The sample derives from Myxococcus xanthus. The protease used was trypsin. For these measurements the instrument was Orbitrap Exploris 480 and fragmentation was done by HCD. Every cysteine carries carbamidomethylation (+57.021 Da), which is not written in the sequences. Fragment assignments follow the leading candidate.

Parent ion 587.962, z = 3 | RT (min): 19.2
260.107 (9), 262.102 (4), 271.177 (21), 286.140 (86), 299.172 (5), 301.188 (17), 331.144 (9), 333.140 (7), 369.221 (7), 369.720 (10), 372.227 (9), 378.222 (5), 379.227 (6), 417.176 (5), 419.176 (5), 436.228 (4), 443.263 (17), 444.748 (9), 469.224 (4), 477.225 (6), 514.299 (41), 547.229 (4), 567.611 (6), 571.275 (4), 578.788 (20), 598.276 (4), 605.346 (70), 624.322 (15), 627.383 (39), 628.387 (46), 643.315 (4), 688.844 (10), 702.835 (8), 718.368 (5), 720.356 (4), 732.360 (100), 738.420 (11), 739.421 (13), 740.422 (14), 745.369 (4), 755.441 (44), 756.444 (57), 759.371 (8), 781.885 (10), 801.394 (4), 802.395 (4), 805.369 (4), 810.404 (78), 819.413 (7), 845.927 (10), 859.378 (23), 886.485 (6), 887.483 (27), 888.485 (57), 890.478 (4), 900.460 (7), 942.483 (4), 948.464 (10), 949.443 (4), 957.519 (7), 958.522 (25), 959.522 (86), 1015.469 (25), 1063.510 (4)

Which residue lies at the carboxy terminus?
That is arginine (R).

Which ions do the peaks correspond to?
605.346 y5; 624.322 y10^2; 688.844 y11^2 +E; 732.360 y12^2 +S; 781.885 y13^2 +V; 810.404 y14^2 +G; 845.927 y15^2 +A; 299.172 b4; 801.394 y14-H2O^2; 271.177 a4

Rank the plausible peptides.
1. AAGVSEERLEDPSFVR 99%